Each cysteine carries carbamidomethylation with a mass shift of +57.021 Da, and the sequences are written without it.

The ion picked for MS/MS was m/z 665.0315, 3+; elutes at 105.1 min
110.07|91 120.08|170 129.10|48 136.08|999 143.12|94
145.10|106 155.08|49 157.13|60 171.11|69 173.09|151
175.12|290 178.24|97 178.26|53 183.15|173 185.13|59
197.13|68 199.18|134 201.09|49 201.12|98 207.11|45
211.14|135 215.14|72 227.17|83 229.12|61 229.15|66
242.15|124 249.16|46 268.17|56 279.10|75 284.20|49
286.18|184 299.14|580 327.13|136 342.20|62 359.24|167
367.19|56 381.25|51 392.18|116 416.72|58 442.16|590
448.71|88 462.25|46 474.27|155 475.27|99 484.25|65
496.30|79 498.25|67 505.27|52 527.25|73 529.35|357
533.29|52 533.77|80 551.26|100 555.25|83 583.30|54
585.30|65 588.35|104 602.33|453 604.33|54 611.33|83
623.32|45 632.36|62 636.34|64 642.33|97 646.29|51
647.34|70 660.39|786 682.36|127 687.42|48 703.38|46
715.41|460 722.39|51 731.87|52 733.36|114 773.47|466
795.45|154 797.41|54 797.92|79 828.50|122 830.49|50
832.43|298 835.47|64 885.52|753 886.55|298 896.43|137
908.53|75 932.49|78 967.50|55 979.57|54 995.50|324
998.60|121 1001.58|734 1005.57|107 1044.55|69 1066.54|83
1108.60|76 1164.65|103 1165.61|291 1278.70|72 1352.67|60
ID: VPGGHLAAEYLGLIQDIAR, probability 99%
Modifications: none
Calculated mass: 1992.0793 Da
Bond coverage: 12 of 18
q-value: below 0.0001
Neutral mass: 1992.073 Da
Stretches of unproven order: V1-P2, G3-A7, I17-A18
Fragment matches: 175.12 [y1], 359.24 [y3], 474.27 [y4], 602.33 [y5], 715.41 [y6], 828.50 [y7], 885.52 [y8], 998.60 [y9], 197.13 [b2], 632.36 [b7], 703.38 [b8], 832.43 [b9], 416.72 [b9++], 995.50 [b10], 498.25 [b10++], 1108.60 [b11], 1165.61 [b12], 583.30 [b12++], 1278.70 [b13], 585.30 [y5-NH3], 967.50 [a10], 284.20 [int(LGL)], 462.25 [int(PGGHL)], 533.29 [int(PGGHLA)], 110.07 [imm(H)], 136.08 [imm(Y)]

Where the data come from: The sample was taken from Moorella thermoacetica ATCC 39073. Conditions of this sample: strain: ATCC 39073. The proteins were cleaved with trypsin. Acquisition details: instrument Orbitrap Fusion Lumos, fragmentation HCD.